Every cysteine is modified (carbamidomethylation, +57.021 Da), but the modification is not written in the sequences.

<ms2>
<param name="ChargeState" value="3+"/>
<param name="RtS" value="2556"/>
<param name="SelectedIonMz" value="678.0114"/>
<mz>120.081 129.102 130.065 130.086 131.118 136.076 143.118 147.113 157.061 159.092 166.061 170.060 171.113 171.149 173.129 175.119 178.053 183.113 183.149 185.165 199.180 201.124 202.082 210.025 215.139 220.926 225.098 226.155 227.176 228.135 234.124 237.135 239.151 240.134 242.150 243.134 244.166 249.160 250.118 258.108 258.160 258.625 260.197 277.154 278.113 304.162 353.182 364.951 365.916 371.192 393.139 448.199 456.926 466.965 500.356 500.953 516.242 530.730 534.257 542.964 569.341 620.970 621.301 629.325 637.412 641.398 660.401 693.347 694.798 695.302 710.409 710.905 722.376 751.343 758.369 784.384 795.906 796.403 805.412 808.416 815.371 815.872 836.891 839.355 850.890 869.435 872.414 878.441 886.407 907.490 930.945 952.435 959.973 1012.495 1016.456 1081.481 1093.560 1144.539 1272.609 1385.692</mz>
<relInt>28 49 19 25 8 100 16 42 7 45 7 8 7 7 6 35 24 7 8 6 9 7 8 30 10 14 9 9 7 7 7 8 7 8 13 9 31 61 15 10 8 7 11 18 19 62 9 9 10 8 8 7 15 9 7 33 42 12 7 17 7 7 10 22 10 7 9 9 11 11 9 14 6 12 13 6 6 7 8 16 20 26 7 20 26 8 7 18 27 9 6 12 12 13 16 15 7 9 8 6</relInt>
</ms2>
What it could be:
  LYEQLLQKEEELPDER - 99%
Modifications: none; Chemical formula: C89H142N22O32; Error: -1.8 ppm; Explained intensity: 31%; Backbone bonds with an ion: 12 of 15; Species: Homo sapiens; Residues whose order the peaks leave open: E3-Q4, P13-D14
Annotated peaks:
ion	m/z
Imm-Y	136.076
y1	175.119
a2	249.160
y4²⁺	258.625
b2	277.154
y2	304.162
int(EQL-H2O)	353.182
int(EQL)	371.192
y4	516.242
b4	534.257
y5	629.325
y11²⁺	693.347
y6	758.369
y13-NH3²⁺	805.412
y14-H2O²⁺	869.435
y14²⁺	878.441
y15²⁺	959.973
y8	1016.456
y9	1144.539
y10	1272.609
y11	1385.692

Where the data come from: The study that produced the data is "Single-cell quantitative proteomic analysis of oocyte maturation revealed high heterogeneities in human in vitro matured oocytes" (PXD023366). organism=Homo sapiens. The sample: material: oocyte (single cell); time: germinal vesicle stage; treatment: none (immature). Cleavage enzyme: trypsin. Spectra were recorded on Q Exactive HF using HCD fragmentation.